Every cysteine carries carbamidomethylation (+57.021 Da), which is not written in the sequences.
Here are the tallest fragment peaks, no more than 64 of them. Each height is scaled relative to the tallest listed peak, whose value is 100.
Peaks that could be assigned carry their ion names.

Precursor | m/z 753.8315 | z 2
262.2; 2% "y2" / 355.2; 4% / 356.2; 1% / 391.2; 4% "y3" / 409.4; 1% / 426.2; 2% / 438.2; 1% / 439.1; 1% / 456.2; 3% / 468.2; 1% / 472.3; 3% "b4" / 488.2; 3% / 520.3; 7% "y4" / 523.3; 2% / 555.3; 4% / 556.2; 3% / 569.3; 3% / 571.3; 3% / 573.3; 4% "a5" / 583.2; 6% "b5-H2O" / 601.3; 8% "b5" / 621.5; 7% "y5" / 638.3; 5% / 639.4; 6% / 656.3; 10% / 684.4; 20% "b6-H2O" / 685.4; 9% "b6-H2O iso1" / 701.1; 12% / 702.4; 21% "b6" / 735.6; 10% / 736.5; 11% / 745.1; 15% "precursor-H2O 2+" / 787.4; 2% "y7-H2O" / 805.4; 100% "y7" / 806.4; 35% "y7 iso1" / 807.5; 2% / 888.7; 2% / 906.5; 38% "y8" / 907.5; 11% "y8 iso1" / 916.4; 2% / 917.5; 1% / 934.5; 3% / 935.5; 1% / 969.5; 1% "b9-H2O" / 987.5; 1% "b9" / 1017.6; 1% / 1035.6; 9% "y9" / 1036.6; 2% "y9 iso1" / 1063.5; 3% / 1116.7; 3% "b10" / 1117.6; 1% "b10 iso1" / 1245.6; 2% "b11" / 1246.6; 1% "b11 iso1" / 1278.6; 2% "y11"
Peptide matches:
1) LDS[+27.9949]QETPSTEESR: uncertain
2) LDSQET[+27.9949]PSTEESR: outside chance
3) [+27.9949]-LDSQETPSTEESR: outside chance
Localization is not certain.
Protein match: SWI/SNF complex subunit SWI3 (SWI3, P32591)
Location: 86-98
Species: Saccharomyces cerevisiae

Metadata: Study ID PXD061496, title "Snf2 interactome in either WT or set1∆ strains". The sample originates from Saccharomyces cerevisiae. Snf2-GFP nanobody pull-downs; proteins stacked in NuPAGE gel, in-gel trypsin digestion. Sample conditions: material: Snf2-GFP affinity purification; extract: GFP nanobody pull-down, in-gel trypsin digest. Protease for the digest: trypsin. The mass spectrometer used for acquisition was Orbitrap Fusion. Fragments were measured at unit resolution, so match them within 0.5 m/z.